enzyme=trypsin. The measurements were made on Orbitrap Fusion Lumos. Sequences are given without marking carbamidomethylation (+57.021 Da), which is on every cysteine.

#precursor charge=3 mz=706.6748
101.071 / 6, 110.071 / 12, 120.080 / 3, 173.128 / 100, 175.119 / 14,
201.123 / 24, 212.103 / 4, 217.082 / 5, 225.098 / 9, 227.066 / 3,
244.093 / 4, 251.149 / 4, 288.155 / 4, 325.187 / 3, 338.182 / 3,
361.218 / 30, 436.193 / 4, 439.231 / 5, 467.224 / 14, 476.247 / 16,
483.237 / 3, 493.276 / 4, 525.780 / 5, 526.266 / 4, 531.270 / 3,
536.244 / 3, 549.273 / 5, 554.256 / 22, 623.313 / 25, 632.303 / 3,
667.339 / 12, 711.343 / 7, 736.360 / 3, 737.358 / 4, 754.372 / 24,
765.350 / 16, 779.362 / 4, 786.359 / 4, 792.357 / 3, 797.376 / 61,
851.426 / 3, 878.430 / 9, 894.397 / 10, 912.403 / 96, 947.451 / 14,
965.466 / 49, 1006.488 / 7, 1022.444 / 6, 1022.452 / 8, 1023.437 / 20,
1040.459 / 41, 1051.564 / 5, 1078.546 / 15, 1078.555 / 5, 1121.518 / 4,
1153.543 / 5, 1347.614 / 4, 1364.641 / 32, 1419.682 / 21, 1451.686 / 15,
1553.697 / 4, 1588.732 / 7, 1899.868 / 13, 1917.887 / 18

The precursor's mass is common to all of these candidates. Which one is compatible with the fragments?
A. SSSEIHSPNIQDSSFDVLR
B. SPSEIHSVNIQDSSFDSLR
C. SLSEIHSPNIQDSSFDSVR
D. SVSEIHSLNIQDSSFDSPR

Answer: C

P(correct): 99%
Peaks accounted for:
* 101.071 = Q immonium
* 110.071 = H immonium
* 120.080 = F immonium
* 173.128 = a2
* 175.119 = y1
* 201.123 = b2
* 212.103 = internal PN
* 217.082 = internal SE
* 225.098 = internal HS
* 244.093 = internal QD
* 251.149 = internal IH
* 288.155 = b3
* 325.187 = internal PNI
* 338.182 = internal IHS
* 361.218 = y3
* 436.193 = internal HSPN
* 467.224 = internal SEIH
* 476.247 = y4
* 483.237 = b9^2+
* 531.270 = b10-NH3^2+
* 623.313 = y5
* 667.339 = b6
* 736.360 = b7-H2O
* 754.372 = b7
* 779.362 = y7-H2O
* 786.359 = y14-NH3^2+
* 797.376 = y7
* 851.426 = b8
* 894.397 = y8-H2O
* 912.403 = y8
* 947.451 = b9-H2O
* 965.466 = b9
* 1022.452 = y9-H2O
* 1023.437 = y9-NH3
* 1040.459 = y9
* 1078.555 = b10
* 1153.543 = y10
* 1347.614 = y12-NH3
* 1364.641 = y12
* 1588.732 = y14
* 1899.868 = y17-H2O
* 1917.887 = y17